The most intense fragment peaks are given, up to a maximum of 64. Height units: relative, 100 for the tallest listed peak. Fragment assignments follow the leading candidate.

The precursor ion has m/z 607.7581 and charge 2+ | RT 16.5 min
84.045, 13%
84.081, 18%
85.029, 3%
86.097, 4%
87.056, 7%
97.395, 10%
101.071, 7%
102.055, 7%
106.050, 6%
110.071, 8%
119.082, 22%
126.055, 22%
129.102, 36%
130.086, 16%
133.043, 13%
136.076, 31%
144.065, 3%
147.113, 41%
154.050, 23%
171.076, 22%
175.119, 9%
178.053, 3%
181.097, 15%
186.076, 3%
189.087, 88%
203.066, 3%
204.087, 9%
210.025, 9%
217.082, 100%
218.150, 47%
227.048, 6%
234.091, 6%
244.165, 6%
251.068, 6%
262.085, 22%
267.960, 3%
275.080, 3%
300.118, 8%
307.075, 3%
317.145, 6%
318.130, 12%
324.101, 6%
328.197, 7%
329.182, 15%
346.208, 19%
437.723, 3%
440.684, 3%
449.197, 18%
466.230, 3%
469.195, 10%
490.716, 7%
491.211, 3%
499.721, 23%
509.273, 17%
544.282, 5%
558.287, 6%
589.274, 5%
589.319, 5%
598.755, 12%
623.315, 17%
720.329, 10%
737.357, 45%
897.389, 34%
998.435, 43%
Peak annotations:
mz,ion
217.08,b2
189.09,a2
218.15,y2
737.36,y6
998.44,y8
147.11,y1
129.10,y1-18
897.39,y7
136.08,immonium Y
499.72,y8(2+)
262.09,int(TC(cam))
346.21,y3
84.08,immonium K-17
449.20,y7(2+)
509.27,y4
623.32,y5
130.09,y1-17
329.18,y3-17
133.04,immonium C(cam)
84.05,immonium E-18
598.76,precursor-18(2+)
318.13,b3
720.33,y6-17
300.12,b3-18
328.20,y3-18
87.06,immonium N
102.06,immonium E
101.07,immonium Q
490.72,y8-18(2+)
234.09,int(TC(cam)-28)
491.21,y8-17(2+)
440.68,y7-17(2+)
275.08,int(C(cam)N)
Candidate: SETC(cam)NNYQAK (99%)
Modifications: carbamidomethylation on C4; Elemental formula: C48H75N15O20S; Calculated monoisotopic mass: 1213.5034 Da; Backbone bonds with an ion: 8 of 9; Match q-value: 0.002; Species: Porites lobata; Measured neutral mass: 1213.502 Da; Peptide ends: one end was not made by the enzyme; Order not shown by the fragments: S1-E2

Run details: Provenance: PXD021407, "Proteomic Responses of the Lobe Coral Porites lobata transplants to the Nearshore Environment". The sample was prepared from Porites lobata. Proteins were subjected to digestion with trypsin. Instrument used: Q Exactive. Fragmentation used: HCD.